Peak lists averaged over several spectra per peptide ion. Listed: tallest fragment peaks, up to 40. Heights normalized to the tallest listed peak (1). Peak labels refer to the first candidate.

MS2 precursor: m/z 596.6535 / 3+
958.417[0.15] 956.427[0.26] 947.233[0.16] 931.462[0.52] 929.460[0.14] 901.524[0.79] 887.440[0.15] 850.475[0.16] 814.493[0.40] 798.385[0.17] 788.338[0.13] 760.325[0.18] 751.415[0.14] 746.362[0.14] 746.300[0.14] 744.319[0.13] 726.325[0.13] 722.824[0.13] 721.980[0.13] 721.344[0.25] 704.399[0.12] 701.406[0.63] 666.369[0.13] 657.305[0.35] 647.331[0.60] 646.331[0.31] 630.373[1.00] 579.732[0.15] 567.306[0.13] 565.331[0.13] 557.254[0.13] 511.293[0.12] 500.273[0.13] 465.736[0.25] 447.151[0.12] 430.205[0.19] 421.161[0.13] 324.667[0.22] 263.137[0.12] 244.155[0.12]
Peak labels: y6 at 630.37, b6 at 657.31, y7 at 701.41, b7 at 788.34, y8 at 814.49, y9 at 901.52, b9-H2O at 956.43
Possible sequences: {"VEALEDMVSLAPSSLVK": "90%"}
Explained intensity: 37%
Order not fixed by the main ion series: V1-D6, P12-K17

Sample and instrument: Species sampled: Zea mays. Peptides were fragmented with CID.